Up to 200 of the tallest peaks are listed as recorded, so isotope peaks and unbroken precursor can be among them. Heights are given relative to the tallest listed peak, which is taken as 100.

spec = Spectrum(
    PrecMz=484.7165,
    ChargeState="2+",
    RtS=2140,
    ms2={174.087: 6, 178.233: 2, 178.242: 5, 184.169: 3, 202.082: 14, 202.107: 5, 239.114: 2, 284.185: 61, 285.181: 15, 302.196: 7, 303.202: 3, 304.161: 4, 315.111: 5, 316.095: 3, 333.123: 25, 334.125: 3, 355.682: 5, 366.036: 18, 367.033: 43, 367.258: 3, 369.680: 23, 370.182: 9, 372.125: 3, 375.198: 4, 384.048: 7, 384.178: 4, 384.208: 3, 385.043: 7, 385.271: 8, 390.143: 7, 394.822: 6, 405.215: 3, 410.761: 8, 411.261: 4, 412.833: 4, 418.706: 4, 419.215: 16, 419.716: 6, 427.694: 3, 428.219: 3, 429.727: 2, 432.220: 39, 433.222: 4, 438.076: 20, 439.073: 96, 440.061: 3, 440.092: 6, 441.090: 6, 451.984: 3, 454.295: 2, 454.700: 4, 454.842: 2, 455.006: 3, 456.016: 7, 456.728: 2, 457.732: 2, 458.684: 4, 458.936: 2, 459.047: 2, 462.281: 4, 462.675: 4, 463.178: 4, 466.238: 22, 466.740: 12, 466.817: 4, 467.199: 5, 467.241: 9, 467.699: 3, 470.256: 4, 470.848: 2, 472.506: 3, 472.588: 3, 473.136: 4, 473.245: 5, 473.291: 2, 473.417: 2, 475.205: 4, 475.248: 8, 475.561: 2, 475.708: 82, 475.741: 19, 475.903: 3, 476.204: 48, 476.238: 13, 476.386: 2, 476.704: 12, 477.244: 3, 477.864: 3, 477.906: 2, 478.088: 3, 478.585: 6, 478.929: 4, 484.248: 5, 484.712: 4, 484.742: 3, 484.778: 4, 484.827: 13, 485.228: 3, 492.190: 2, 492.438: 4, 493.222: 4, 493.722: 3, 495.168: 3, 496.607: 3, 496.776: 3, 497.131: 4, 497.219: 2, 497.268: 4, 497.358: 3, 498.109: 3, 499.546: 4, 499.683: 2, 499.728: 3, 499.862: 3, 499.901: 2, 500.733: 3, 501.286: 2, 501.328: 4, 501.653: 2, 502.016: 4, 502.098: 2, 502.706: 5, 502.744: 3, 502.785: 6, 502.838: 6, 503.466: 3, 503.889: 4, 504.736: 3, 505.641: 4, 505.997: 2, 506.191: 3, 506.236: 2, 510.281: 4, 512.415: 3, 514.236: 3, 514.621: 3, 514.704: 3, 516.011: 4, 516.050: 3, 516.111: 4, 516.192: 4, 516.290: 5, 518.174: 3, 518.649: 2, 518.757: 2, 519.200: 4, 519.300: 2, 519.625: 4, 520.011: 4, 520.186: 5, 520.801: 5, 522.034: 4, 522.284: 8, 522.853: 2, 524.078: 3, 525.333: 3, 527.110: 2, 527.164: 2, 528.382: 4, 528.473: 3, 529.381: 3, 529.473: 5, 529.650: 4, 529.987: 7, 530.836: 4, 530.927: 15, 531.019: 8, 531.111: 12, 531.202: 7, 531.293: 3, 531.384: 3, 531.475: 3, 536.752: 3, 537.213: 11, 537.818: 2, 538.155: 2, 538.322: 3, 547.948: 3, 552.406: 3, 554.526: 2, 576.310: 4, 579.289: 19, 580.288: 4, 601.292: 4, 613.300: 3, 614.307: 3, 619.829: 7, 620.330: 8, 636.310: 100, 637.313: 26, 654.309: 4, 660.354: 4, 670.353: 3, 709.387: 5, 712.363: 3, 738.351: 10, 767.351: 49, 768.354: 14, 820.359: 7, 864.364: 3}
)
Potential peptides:
- NSMGFGAER (near certain)
Chemical formula: C39H61N13O14S
Calculated mass: 967.4182 Da
Matched intensity: 29%
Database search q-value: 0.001
From protein: Cold shock domain-containing protein E1 (CSDE1, O75534)
Identified fragments: {"174.087": "a2", "202.082": "b2", "304.161": "y2", "315.111": "b3-H2O", "316.095": "b3-NH3", "333.123": "b3", "334.125": "b3 iso1", "375.198": "y3", "384.178": "y7^2", "390.143": "b4", "427.694": "y8^2", "432.220": "y4", "433.222": "y4 iso1", "475.708": "parent-H2O^2", "519.200": "b5-H2O", "520.186": "b5-NH3", "537.213": "b5", "579.289": "y5", "580.288": "y5 iso1", "636.310": "y6", "637.313": "y6 iso1", "767.351": "y7", "768.354": "y7 iso1"}

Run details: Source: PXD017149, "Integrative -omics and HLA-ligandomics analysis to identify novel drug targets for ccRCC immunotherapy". The analysed material came from Homo sapiens. Recorded for this sample: material: kidney tumor tissue; clinical group: clear cell renal cell carcinoma. The spectra come from peptides that were not subjected to protease digestion. MS/MS on LTQ Orbitrap, fragmentation by CID.